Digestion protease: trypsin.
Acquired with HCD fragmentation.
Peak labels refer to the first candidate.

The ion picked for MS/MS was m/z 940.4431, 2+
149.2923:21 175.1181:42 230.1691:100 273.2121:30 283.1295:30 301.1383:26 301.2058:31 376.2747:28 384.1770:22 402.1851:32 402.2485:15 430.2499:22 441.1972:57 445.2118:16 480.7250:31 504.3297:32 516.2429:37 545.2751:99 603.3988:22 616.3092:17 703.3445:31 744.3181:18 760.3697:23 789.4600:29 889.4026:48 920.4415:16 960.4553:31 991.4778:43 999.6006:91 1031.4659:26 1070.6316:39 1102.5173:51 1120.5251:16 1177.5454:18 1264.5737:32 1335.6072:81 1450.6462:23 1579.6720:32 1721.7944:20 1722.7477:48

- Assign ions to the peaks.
  175.1181 (y1) | 920.4415 (y8) | 991.4778 (y9) | 1120.5251 (y10) | 1177.5454 (y11) | 1264.5737 (y12) | 1335.6072 (y13) | 1450.6462 (y14) | 1579.6720 (y15) | 301.2058 (b1) | 430.2499 (b2) | 545.2751 (b3) | 616.3092 (b4) | 703.3445 (b5) | 760.3697 (b6) | 889.4026 (b7) | 960.4553 (b8) | 1031.4659 (b9) | 1102.5173 (b10) | 273.2121 (a1) | 402.2485 (a2) | 230.1691 (whole tag)

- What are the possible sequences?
  (+229.16)-AEDASGEAAAMLNNMR
Estimated probability: 99%

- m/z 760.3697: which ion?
  m/z 760.3697 is due to b6, that is, the first 6 residues (AEDASG), charge 1+.

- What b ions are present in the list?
  b1, b2, b3, b4, b5, b6, b7, b8, b9 and b10.

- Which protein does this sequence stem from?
  Solute carrier family 12 member 5 (SLC12A5, Q9H2X9, Homo sapiens), residues 239 to 254 (shared; other genes: 1).